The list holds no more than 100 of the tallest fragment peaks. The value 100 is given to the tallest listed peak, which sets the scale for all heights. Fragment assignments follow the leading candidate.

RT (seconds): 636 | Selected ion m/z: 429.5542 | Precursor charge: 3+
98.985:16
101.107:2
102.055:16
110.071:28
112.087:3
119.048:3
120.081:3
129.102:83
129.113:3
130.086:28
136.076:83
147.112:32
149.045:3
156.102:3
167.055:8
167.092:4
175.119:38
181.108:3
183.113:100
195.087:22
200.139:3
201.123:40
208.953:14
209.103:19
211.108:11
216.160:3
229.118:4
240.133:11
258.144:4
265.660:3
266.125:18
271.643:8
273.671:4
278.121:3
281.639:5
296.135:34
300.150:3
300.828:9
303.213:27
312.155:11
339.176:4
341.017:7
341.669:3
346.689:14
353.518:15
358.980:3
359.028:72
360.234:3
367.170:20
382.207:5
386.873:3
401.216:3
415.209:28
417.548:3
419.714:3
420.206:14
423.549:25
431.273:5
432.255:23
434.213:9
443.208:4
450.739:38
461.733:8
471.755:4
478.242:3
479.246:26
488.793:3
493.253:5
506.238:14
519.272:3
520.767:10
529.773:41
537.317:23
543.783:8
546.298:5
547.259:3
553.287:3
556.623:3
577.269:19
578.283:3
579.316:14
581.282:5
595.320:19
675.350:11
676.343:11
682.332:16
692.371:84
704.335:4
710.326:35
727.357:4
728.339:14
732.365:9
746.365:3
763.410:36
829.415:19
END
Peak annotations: 101.107 is Imm-K | 102.055 is a1 | 110.071 is Imm-H | 112.087 is Imm-R-NH3 | 129.113 is Imm-R | 136.076 is Imm-Y | 167.092 is internal GH-CO | 175.119 is y1 | 181.108 is internal HA-CO | 195.087 is internal GH | 201.123 is a2 | 209.103 is internal HA | 211.108 is b2-H2O | 229.118 is b2 | 240.133 is internal EK-H2O | 258.144 is internal EK | 266.125 is internal GHA | 296.135 is internal TGH | 303.213 is y2 | 312.155 is b3-H2O | 346.689 is y5++ | 353.518 is y9+++ | 367.170 is internal TGHA | 382.207 is y6++ | 423.549 is prec-H2O+++ | 432.255 is y3 | 450.739 is y7++ | 479.246 is y8++ | 506.238 is b5-H2O | 520.767 is y9-H2O++ | 529.773 is y9++ | 577.269 is b6-H2O | 595.320 is y4 | 675.350 is y5-NH3 | 692.371 is y5 | 763.410 is y6
Peptide: EVTGHAPYEKR, 99%
Modifications: none | Elemental formula: C56H87N17O18 | Theoretical neutral mass: 1285.6415 Da | Mass error: -0.6 ppm | Cleavages seen: 9 of 10 | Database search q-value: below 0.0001 | Precursor neutral mass: 1285.641 Da

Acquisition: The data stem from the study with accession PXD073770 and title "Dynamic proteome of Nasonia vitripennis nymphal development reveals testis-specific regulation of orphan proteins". Biological source: Nasonia vitripennis. Proteolytic enzyme: trypsin. The experiment used Q Exactive HF as its mass spectrometer.